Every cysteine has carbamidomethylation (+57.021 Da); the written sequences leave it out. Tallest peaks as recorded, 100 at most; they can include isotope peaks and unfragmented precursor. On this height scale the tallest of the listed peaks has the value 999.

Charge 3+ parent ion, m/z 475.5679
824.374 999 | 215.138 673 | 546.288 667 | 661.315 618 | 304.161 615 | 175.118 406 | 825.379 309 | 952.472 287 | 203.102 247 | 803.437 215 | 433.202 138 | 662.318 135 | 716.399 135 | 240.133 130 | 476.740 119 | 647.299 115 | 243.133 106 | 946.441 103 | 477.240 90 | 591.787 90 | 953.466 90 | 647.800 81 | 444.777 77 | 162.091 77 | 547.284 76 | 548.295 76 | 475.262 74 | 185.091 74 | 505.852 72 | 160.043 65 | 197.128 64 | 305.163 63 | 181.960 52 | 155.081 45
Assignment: LETEKYDLEER
How sure: high
Formula: C61H97N15O24
Precursor error: -0.9 ppm
Share of listed intensity explained: 74%
Cleavages seen: 8 of 10
Measured neutral mass: 1423.682 Da
Residues whose order the peaks leave open: L1-E2, T3-E4
What each peak is:
175.118  y1
215.138  a2
243.133  b2
304.161  y2
305.163  y2 M+1
433.202  y3
546.288  y4
591.787  y9^2
647.299  y10-18^2
647.800  y10-18^2 M+1
661.315  y5
662.318  y5 M+1
824.374  y6
825.379  y6 M+1
952.472  y7

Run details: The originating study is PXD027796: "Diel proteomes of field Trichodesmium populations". Proteins were proteolysed with trypsin. The instrument in this experiment was Q Exactive HF.